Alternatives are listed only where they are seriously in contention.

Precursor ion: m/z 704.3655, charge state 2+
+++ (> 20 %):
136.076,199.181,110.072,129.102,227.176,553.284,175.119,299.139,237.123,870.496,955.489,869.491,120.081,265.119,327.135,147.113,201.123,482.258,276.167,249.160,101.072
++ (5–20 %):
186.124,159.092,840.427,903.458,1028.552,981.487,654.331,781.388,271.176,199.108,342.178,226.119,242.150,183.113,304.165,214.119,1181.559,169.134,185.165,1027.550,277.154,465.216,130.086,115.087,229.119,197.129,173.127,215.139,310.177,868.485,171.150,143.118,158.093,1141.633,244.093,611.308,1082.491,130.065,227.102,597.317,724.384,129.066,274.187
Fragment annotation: 129.102 is y1-H2O, 130.086 is y1-NH3, 136.076 is immonium Y, 147.113 is y1, 199.181 is a2, 227.176 is b2, 310.177 is y2, 482.258 is y4, 611.308 is y5, 724.384 is y6, 1027.550 is b9, 1028.552 is b9 M+1, 1082.491 is y9, 1181.559 is y10
Possible sequences:
1. IIVNEDLETAYK (fairly confident)
Modifications: none | Chemical formula: C63H102N14O22 | Theoretical neutral mass: 1406.7293 Da | Error: -9.1 ppm | Bonds covered: 8 of 11 | Taxon: Neurospora crassa | Stretches of unproven order: N4-D6

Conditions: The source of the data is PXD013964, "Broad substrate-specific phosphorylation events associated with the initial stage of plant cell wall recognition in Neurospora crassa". The analysed material came from Neurospora crassa. Recorded for this sample: strain: FGSC 2489; genotype: wild type; medium: Vogel's salts, pre-grown on 2% sucrose; treatment: D-galacturonic acid + L-rhamnose; dose: 1 mM each; time: 2 minute. Proteolytic enzyme: trypsin. Which instrument? Q Exactive.